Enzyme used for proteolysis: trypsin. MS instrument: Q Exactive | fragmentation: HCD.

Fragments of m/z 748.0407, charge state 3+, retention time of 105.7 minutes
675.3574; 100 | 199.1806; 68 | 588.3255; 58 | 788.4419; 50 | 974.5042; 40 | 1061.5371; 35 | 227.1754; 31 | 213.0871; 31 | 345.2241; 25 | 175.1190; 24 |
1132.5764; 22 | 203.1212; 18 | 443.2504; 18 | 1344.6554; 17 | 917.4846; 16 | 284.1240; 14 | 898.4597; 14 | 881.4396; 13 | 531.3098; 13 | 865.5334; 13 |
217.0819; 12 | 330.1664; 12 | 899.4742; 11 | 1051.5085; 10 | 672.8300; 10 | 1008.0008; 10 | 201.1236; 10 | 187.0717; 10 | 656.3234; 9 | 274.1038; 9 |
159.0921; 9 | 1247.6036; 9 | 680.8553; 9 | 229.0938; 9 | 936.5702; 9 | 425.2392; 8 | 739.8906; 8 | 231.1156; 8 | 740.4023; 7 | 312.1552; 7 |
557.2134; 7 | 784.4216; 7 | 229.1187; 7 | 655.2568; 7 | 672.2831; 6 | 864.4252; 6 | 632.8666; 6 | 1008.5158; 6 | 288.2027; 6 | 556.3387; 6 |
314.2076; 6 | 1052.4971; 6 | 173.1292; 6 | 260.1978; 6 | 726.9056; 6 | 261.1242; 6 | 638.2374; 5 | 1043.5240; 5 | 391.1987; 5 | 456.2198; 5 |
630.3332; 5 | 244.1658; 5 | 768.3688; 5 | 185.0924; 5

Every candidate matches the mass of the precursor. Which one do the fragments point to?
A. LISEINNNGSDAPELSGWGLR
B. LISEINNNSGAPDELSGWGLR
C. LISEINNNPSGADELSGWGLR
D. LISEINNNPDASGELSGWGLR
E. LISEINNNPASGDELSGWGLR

Answer: D
Counting the matched b and y ions gives 16 for A, 16 for B, 17 for C, 19 for D and 17 for E.

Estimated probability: 99%
Fragment annotation: y1+ at 175.1190 | y2+ at 288.2027 | y3+ at 345.2241 | y5+ at 588.3255 | y6+ at 675.3574 | y7+ at 788.4419 | y8+ at 917.4846 | y9+ at 974.5042 | y10+ at 1061.5371 | y11+ at 1132.5764 | y12+ at 1247.6036 | y13+ at 1344.6554 | y13++ at 672.8300 | b2+ at 227.1754 | b3+ at 314.2076 | b4+ at 443.2504 | b5+ at 556.3387 | b7+ at 784.4216 | b8+ at 898.4597 | y8-H2O+ at 899.4742 | y10-H2O+ at 1043.5240 | b4-H2O+ at 425.2392 | b8-NH3+ at 881.4396 | a2+ at 199.1806 | IS-CO internal at 173.1292 | PD-CO internal at 185.0924 | DA internal at 187.0717 | IS internal at 201.1236 | PD internal at 213.0871 | SE internal at 217.0819 | NN internal at 229.0938 | DAS internal at 274.1038 | PDA internal at 284.1240 | ISE-H2O internal at 312.1552 | ISE internal at 330.1664 | INNN internal at 456.2198 | imm W at 159.0921